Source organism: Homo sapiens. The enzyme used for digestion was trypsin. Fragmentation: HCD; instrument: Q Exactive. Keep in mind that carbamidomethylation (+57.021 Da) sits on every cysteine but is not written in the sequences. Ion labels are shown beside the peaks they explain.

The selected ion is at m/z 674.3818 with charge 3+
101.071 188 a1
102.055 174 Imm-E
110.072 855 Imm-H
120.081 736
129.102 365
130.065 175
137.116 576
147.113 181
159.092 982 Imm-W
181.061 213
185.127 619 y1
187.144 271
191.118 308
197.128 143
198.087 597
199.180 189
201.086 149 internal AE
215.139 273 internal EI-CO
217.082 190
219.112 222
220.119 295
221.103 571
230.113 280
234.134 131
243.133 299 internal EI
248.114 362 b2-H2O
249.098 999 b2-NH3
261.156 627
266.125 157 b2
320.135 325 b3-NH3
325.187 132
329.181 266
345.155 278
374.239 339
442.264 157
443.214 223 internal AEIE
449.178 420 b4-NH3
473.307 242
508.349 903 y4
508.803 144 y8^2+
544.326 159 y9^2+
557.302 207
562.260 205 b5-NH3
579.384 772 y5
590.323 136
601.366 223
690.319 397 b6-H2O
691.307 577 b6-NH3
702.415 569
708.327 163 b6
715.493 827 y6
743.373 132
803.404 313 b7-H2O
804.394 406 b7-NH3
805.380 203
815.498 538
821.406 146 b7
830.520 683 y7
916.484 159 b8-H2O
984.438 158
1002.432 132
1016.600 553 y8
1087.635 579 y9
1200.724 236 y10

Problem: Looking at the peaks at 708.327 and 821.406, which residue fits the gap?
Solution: Here the gap is 113.079, a match for leucine or isoleucine (L/I) with its residue mass of 113.084.

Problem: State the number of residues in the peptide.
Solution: 17 residues long.

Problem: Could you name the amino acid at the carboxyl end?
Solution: Arginine, i.e. R.

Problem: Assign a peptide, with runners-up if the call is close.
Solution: QHAEIEILAWDK(+8)APILR(+10)
Chance of being right: 0.99

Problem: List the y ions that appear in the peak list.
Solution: y1, y4, y5, y6, y7, y8, y9 and y10.